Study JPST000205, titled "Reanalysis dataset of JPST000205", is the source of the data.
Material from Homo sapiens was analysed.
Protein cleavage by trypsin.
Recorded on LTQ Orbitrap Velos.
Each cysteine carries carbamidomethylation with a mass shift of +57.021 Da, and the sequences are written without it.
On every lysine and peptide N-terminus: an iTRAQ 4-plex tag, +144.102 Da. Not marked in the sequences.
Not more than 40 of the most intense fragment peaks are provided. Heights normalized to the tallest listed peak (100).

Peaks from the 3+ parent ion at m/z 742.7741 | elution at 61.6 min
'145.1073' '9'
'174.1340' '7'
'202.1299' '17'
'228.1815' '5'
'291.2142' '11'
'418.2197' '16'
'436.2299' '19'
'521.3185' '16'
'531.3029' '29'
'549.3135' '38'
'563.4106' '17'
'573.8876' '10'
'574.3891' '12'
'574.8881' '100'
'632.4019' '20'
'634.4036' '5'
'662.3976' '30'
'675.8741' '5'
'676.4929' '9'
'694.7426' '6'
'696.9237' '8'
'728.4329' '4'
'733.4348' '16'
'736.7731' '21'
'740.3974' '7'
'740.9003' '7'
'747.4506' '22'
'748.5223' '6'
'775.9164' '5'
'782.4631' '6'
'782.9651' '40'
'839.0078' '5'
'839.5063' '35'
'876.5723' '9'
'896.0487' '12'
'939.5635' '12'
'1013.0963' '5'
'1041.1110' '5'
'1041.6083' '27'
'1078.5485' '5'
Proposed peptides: {"GFSLLATEDKEALKK": 0.99}
Mods: only the fixed ones
Elemental formula: C90[13C]12H172N22[15N]4O28
Calculated mass: 2225.3118 Da
Protein match: Poly [ADP-ribose] polymerase 1 (PARP1, P09874)
Organism: Homo sapiens
Residues whose order the peaks leave open: none
Interpreted peaks: y6++ (574.8881) | y10++ (782.9651) | b4 (549.3135) | y11++ (839.5063) | b5 (662.3976) | b4-H2O (531.3029) | y9++ (747.4506) | prec-H2O+++ (736.7731) | y7++ (632.4019) | b3 (436.2299) | b1 (202.1299) | y2 (563.4106) | b3-H2O (418.2197) | b6 (733.4348) | a4 (521.3185) | y12++ (896.0487) | y13++ (939.5635) | y1 (291.2142) | cleaved tag (145.1073) | y3 (676.4929) | y5 (876.5723) | y8++ (696.9237) | b11++ isotope (740.9003) | a1 (174.1340) | b11++ (740.3974) | b12++ (775.9164) | b9 (1078.5485) | y14++ (1013.0963) | a5 (634.4036) | b10++ (675.8741)